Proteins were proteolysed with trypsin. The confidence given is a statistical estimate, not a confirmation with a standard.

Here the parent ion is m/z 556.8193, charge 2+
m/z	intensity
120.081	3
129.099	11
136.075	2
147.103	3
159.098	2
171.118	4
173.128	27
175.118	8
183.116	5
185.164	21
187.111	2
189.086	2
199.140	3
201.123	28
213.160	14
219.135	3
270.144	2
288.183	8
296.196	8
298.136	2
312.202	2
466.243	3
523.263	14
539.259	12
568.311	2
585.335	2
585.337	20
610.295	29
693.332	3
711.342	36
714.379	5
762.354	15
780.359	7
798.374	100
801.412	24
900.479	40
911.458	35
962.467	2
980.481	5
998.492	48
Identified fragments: y1 175.118 | a2 185.164 | b2 213.160 | y5-17 568.311 | y5 585.335 | y6 714.379 | y7 801.412 | y8 900.479
Interpretation: IVVSEPAEIR
Confidence: 0.99
Mods: none
Calculated monoisotopic mass: 1111.6237 Da
Mass error: +0.3 ppm
Matched intensity: 21%
Backbone bonds with an ion: 5 of 9
Neutral mass: 1111.624 Da
Order not shown by the fragments: I1-V2, P6-I9
Apparently also in the isolation window: ISISTSGGSFR/2 at m/z 556.29, with b2 201.123 | y4 466.243 | y5 523.263 | y6 610.295 | y7 711.342 | y8 798.374 | y9 911.458 | y10 998.492